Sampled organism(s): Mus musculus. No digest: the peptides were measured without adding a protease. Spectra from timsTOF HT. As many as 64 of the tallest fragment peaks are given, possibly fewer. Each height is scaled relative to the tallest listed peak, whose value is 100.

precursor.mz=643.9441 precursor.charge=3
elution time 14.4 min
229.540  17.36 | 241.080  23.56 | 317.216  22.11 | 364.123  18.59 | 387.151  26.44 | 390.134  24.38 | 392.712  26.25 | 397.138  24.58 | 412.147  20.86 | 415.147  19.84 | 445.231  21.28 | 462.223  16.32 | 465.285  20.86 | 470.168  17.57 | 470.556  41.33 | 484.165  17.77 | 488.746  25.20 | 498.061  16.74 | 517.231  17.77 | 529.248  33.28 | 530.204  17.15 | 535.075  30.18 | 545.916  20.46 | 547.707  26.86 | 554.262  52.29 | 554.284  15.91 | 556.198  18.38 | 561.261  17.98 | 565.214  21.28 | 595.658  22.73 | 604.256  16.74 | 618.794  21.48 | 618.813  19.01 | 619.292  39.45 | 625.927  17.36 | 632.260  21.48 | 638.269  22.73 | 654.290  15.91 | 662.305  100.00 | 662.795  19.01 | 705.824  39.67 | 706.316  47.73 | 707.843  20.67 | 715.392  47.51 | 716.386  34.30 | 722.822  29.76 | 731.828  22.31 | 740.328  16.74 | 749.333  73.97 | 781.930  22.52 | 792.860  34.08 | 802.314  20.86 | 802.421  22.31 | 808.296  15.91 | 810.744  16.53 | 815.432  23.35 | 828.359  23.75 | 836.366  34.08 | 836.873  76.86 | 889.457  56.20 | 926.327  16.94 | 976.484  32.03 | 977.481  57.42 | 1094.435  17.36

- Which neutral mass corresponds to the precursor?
  Subtract 1.00728 from the m/z and multiply the result by 3: 1928.810 Da.

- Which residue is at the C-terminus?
  Lysine, symbol K.

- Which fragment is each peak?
  - b_2-H2O, 241.080
- y_3, 317.216
- y_8-H2O²⁺, 392.712
- b_4-H2O, 415.147
- y_9²⁺, 445.231
- y_10²⁺, 488.746
- y_11²⁺, 554.262
- y_12²⁺, 618.794
- p-NH3³⁺, 638.269
- y_13²⁺, 662.305
- y_14²⁺, 705.824
- y_7, 715.392
- y_15-H2O²⁺, 740.328
- y_15²⁺, 749.333
- y_16²⁺, 792.860
- y_8, 802.421
- y_17²⁺, 836.366
- y_9, 889.457
- y_10, 976.484

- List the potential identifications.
  EESSSSSEMSSSGGHFGLK
Estimated confidence: firm, 99%
Also possible: n/a

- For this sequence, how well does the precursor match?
  The calculated m/z is 643.9425, so the error is +2.4 ppm.

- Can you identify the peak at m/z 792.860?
  For m/z 792.860, the assignment is y_16²⁺: the last 16 residues (SSSSEMSSSGGHFGLK), charge 2+.